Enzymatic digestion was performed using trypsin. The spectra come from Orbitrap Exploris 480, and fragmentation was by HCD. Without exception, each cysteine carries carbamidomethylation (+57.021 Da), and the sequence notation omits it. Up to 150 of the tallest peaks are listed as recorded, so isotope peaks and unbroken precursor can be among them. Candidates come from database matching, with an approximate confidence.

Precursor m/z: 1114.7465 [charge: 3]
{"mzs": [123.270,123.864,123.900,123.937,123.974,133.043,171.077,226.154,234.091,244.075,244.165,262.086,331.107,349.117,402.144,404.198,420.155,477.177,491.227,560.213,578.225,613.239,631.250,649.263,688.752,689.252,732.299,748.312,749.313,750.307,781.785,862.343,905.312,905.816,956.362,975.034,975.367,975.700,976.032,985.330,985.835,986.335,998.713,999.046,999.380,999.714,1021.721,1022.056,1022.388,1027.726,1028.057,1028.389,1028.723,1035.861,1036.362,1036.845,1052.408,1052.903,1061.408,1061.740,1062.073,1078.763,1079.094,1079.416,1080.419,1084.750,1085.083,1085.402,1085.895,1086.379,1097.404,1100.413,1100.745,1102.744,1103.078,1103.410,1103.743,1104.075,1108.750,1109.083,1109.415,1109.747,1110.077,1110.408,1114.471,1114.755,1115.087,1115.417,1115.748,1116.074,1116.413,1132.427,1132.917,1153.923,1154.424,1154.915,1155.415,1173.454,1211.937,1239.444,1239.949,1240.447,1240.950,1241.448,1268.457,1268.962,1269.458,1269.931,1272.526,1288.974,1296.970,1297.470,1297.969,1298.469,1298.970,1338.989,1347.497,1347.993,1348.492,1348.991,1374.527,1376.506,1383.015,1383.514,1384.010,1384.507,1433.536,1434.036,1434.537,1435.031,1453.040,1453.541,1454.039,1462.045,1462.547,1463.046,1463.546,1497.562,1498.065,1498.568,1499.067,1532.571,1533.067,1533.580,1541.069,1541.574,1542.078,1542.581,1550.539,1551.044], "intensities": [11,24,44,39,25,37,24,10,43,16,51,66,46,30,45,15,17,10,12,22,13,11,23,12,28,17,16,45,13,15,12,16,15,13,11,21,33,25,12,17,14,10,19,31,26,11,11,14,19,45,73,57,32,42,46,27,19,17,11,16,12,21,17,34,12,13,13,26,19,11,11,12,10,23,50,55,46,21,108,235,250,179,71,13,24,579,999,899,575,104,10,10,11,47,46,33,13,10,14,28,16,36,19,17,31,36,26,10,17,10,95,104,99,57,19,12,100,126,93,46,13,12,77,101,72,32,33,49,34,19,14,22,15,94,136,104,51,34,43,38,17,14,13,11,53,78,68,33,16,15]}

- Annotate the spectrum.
  133.04 a1, 226.15 y2-H2O, 234.09 a2, 244.08 b2-H2O, 244.17 y2, 262.09 b2, 331.11 b3-H2O, 349.12 b3, 402.14 b4-H2O, 404.20 y3, 420.16 b4, 477.18 b5, 491.23 y4, 560.21 b6-H2O, 578.23 b6, 631.25 b7-H2O, 649.26 b7, 688.75 y11 2+, 689.25 y11 2+ M+1, 732.30 b8-H2O, 748.31 y6, 749.31 y6 M+1, 750.31 b8, 781.79 y13 2+, 862.34 y7, 905.31 y15 2+, 905.82 y15 2+ M+1, 985.33 y16 2+, 985.84 y16 2+ M+1, 986.34 y16 2+ M+2, 998.71 y28 3+, 999.05 y28 3+ M+1, 999.38 y28 3+ M+2, 999.71 y28 3+ M+3, 1027.73 y29 3+, 1028.06 y29 3+ M+1, 1028.39 y29 3+ M+2, 1028.72 y29 3+ M+3, 1035.86 y17 2+, 1036.36 y17 2+ M+1, 1052.41 b21 2+, 1052.90 b21 2+ M+1, 1061.41 y9-H2O, 1085.40 y18 2+, 1085.90 y18 2+ M+1, 1108.75 precursor-H2O 3+, 1109.08 precursor-H2O 3+ M+1, 1109.42 precursor-H2O 3+ M+2, 1109.75 precursor-H2O 3+ M+3, 1132.43 b22 2+, 1153.92 y19 2+, 1154.42 y19 2+ M+1, 1173.45 b13, 1239.44 y10, 1240.45 y10 M+1, 1241.45 y10 M+2, 1268.46 y22 2+, 1268.96 y22 2+ M+1, 1269.46 y22 2+ M+2, 1272.53 b14, 1296.97 y23 2+, 1297.47 y23 2+ M+1, 1297.97 y23 2+ M+2, 1298.47 y23 2+ M+3, 1347.50 y24 2+, 1347.99 y24 2+ M+1, 1348.49 y24 2+ M+2, 1348.99 y24 2+ M+3, 1376.51 y11, 1383.02 y25 2+, 1383.51 y25 2+ M+1, 1384.01 y25 2+ M+2, 1384.51 y25 2+ M+3, 1433.54 y26 2+, 1434.04 y26 2+ M+1, 1434.54 y26 2+ M+2, 1435.03 y26 2+ M+3, 1453.04 y27-H2O 2+, 1453.54 y27-H2O 2+ M+1, 1454.04 y27-H2O 2+ M+2, 1462.05 y27 2+, 1462.55 y27 2+ M+1, 1463.05 y27 2+ M+2, 1463.55 y27 2+ M+3, 1497.56 y28 2+, 1498.07 y28 2+ M+1, 1498.57 y28 2+ M+2, 1499.07 y28 2+ M+3, 1541.07 y29 2+, 1541.57 y29 2+ M+1, 1542.08 y29 2+ M+2, 1542.58 y29 2+ M+3

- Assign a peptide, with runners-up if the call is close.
  - CTSAGTATGGGDHVTCSCGEHCGCNPCSCPK (prob. 0.99)